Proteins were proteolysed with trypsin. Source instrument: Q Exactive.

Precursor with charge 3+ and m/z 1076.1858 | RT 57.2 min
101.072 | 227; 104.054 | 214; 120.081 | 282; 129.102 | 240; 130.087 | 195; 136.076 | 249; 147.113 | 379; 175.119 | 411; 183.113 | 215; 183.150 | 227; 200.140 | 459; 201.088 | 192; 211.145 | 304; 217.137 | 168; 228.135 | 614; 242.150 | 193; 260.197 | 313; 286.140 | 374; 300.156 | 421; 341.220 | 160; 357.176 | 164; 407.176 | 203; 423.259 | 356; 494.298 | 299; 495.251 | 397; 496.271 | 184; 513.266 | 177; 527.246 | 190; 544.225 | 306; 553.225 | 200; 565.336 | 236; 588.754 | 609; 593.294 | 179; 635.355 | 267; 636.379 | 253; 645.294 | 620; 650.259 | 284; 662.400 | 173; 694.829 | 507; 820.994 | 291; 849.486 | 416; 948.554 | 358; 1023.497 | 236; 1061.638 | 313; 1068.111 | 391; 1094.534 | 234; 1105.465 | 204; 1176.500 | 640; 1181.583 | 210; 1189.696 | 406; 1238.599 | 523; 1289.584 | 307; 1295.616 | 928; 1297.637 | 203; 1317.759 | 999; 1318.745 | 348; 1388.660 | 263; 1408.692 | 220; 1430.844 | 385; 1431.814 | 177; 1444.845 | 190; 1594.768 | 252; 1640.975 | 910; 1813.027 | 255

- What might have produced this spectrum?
  1. MFQQDPQTEAIVMIGEIGGSAEEEAAAYIK [99%]

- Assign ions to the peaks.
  {"147.113": "y1", "260.197": "y2", "423.259": "y3", "494.298": "y4", "565.336": "y5", "636.379": "y6", "1023.497": "y9", "1094.534": "y10", "1181.583": "y11", "1238.599": "y12", "1295.616": "y13", "1408.692": "y14", "1594.768": "y16", "407.176": "b3", "650.259": "b5", "1105.465": "b9", "1176.500": "b10", "1289.584": "b11", "1388.660": "b12", "129.102": "y1-H2O", "130.087": "y1-NH3", "228.135": "internal IGG", "300.156": "internal IGE", "357.176": "internal GEIG", "527.246": "internal PQTEA", "101.072": "imm. Q", "104.054": "imm. M", "120.081": "imm. F", "136.076": "imm. Y"}